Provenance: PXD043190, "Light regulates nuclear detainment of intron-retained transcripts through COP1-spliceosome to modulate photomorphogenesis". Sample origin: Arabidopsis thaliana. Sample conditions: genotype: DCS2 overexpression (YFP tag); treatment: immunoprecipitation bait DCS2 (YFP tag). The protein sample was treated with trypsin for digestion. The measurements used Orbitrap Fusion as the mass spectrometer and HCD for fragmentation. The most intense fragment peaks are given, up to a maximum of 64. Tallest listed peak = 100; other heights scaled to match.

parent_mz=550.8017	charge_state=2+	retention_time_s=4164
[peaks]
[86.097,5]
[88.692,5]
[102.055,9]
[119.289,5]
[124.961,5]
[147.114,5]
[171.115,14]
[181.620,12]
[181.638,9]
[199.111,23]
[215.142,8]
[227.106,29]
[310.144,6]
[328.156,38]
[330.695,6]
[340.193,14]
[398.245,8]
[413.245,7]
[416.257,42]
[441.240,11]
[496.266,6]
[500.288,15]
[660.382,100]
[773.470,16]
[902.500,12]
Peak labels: y1 +K 147.114 | y4 +PTA 416.257 | y6 +PF 660.382 | y6^2+ 330.695 | y7 +I 773.470 | y9^2+ +PE 500.288 | b2 +TP 199.111 | b3 +E 328.156 | b4 +I 441.240 | y4-H2O 398.245 | b3-H2O 310.144 | a2 171.115 | a4 413.245 | PE internal 227.106 | PEI internal 340.193 | immonium L/I 86.097 | immonium E 102.055
Best match: TPEIPFPTAK
Assignment confidence: near certain
Molecular formula: C52H81N11O15
Mass error: -2.3 ppm
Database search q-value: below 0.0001
Neutral mass: 1099.589 Da
Residues whose order the peaks leave open: P5-F6, P7-A9